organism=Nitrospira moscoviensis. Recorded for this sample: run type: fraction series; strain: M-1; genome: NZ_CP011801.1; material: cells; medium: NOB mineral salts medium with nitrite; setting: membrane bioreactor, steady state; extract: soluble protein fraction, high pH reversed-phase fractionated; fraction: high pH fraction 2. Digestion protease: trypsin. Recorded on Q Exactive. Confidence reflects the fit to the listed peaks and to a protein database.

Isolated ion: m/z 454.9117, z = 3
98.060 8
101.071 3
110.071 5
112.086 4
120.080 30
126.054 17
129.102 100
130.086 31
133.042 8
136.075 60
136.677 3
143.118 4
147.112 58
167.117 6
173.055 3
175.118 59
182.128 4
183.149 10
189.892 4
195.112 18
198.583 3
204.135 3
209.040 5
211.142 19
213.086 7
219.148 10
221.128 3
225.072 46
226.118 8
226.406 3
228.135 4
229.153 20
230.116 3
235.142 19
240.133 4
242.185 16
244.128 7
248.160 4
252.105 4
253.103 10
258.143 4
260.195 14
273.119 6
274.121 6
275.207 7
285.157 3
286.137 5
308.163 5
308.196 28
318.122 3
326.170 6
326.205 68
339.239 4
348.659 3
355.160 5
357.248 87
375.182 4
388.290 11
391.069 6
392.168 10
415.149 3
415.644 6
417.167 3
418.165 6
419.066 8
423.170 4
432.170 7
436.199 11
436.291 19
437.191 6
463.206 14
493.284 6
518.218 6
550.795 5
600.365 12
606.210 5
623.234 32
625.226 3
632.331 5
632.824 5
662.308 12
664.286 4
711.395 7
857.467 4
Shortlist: {"VYDKEQPDLKK": "99%"}
PTMs: none; Monoisotopic mass: 1361.7191 Da; Precursor mass error: -4.3 ppm; Intensity explained: 31%; Backbone bonds with an ion: 8 of 10; Protein: Plastocyanin-like domain-containing protein (NITMOv2_3660, A0A0K2GHG0); Position in protein: 1193-1203; Organism: Nitrospira moscoviensis; Measured neutral mass: 1361.713 Da
Labelled peaks: 147.112 (y(1)); 275.207 (y(2)); 388.290 (y(3)); 600.365 (y(5)); 857.467 (y(7)); 493.284 (y(8)^2); 550.795 (y(9)^2); 632.331 (y(10)^2); 129.102 (y(1)-18); 130.086 (y(1)-17); 711.395 (y(6)-17); 235.142 (a(2)); 326.170 (PDL internal); 355.160 (EQP internal); 101.071 (imm(Q)); 136.075 (imm(Y))